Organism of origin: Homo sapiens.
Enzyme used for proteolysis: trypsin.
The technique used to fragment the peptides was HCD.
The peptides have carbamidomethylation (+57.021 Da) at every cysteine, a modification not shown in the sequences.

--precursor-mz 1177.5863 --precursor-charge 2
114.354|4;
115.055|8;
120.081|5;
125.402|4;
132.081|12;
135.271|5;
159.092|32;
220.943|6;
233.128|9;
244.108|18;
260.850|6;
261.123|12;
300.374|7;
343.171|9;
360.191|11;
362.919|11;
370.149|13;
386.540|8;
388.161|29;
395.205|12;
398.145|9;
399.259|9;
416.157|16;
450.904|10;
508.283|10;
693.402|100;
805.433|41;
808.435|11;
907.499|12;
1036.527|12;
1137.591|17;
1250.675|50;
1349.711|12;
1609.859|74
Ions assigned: y3 +YGR 395.21, y4 +L 508.28, y6 +GK 693.40, y7 +D 808.44, y8 +V 907.50, y10 +TE 1137.59, y11 +L 1250.68, y14 +PYV 1609.86, y14^2 805.43, b4 416.16, b4-H2O 398.15, a4 388.16, internal-PY-CO 233.13, internal-GW 244.11, internal-PY 261.12, internal-PYV 360.19, Imm-W 159.09
Proposed peptide: GDGWLTDPYVLTEVDGKLYGR
Confidence in the match: 0.99
Formula: C107H160N26O34; Theoretical neutral mass: 2353.1590 Da; Precursor error: -0.4 ppm; Intensity explained: 77%; Bonds covered: 9 of 20; Organism: Homo sapiens; Measured neutral mass: 2353.158 Da; Order taken from the database: G1-W4, L5-D7, P8-V10, T12-E13, G16-K17, Y19-R21